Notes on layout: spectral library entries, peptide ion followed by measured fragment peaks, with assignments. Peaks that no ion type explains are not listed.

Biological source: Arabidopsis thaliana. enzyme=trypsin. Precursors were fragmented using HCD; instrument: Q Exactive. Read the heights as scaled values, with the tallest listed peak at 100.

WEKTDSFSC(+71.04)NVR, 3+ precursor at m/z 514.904
120.081 (100)[imm(F)]  158.092 (4)[y1-NH3]  159.091 (40)[imm(W)]  175.119 (25)[y1]  189.086 (4)[internal TD-CO]
217.081 (6)[internal TD]  230.149 (3)[internal KT]  234.090 (4)[internal SC(+71.04)-CO]  257.160 (4)[y2-NH3]  262.084 (5)[internal SC(+71.04)]
274.187 (8)[y2]  289.095 (3)[internal C(+71.04)N]  316.128 (3)[b2]  371.200 (7)[y3-NH3]  376.126 (4)[internal SC(+71.04)N]
388.229 (22)[y3]  427.196 (6)[b3-NH3]  528.246 (3)[b4-NH3]  562.275 (41)[y4]  614.283 (3)[y10²⁺]
631.292 (4)[y5-H2O]  632.289 (5)[y5-NH3]  643.272 (4)[b5-NH3]  649.306 (77)[y5]  730.301 (3)[b6-NH3]
747.330 (4)[b6]  796.372 (10)[y6]  883.403 (8)[y7]  998.426 (6)[y8]  1099.485 (8)[y9]
How sure: strong, 90%

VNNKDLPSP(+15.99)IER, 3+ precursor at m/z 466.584
102.055 (11)[imm(E)]  158.092 (13)[y1-NH3]  175.119 (100)[y1]  265.650 (16)[y4²⁺]  304.161 (17)[y2]
417.242 (14)[y3]  530.293 (81)[y4]  571.284 (15)[b5]  617.322 (23)[y5]  684.363 (28)[b6]
696.360 (14)[y6-H2O]  714.373 (24)[y6]  942.483 (11)[y8]
How sure: strong, 90%

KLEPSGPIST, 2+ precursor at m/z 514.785
74.061 (53)[imm(T)]  84.045 (15)[imm(E-H2O)]  84.081 (49)[imm(K-NH3)]  86.097 (49)[imm(L/I)]  101.108 (6)[a1]
102.055 (17)[y1-H2O]  120.066 (85)[y1]  189.087 (100)[y2-H2O]  207.097 (55)[y2]  242.114 (10)[internal PSG]
242.186 (6)[b2]  353.218 (14)[b3-H2O]  355.198 (11)[b7²⁺]  371.230 (21)[b3]  452.250 (21)[internal PSGPI]
539.283 (7)[internal PSGPIS]  594.327 (11)[b6-H2O]  612.335 (87)[b6]  794.475 (21)[a8]  822.472 (23)[b8]
How sure: very strong, 99%